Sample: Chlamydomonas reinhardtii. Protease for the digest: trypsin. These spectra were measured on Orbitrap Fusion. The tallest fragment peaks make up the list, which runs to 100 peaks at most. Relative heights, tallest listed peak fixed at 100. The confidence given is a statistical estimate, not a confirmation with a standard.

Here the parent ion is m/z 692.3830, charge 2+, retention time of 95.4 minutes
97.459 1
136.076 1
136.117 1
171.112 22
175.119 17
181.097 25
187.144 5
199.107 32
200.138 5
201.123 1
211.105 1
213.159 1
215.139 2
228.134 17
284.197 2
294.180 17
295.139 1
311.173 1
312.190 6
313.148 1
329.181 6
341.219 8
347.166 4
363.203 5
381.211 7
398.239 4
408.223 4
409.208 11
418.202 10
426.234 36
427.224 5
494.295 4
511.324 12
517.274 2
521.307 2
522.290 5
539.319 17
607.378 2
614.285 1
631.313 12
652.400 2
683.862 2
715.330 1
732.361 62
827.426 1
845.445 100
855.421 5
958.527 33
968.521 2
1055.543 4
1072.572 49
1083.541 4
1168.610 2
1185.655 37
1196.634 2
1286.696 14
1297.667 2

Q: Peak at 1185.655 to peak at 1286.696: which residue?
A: The gap amounts to 101.041; the matching residue is threonine (T) at residue mass 101.048.

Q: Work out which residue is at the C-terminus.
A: Arginine (R).

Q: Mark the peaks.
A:
175.119 y1
347.166 y3
418.202 y4
517.274 y5
631.313 y6
732.361 y7
845.445 y8
958.527 y9
1072.572 y10
1185.655 y11
1286.696 y12
199.107 b2
312.190 b3
426.234 b4
539.319 b5
652.400 b6
614.285 y6-NH3
715.330 y7-NH3
1055.543 y10-NH3
181.097 b2-H2O
294.180 b3-H2O
408.223 b4-H2O
409.208 b4-NH3
521.307 b5-H2O
522.290 b5-NH3
171.112 a2
284.197 a3
398.239 a4
511.324 a5
683.862 p-NH3++
187.144 int(TL-CO)
200.138 int(LN-CO)
215.139 int(TL)
228.134 int(LN)
311.173 int(TLN-H2O)
329.181 int(TLN)
341.219 int(LNI)

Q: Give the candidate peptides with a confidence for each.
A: PTLNIITNVAGDR 99%

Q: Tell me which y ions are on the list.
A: y1, y3, y4, y5, y6, y7, y8, y9, y10, y11 and y12.

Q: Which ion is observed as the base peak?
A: Ion y8 is the peak at m/z 845.445: the last 8 residues (ITNVAGDR), charge 1+.

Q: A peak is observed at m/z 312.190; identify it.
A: m/z 312.190 = b3; the first 3 residues (PTL), charge 1+.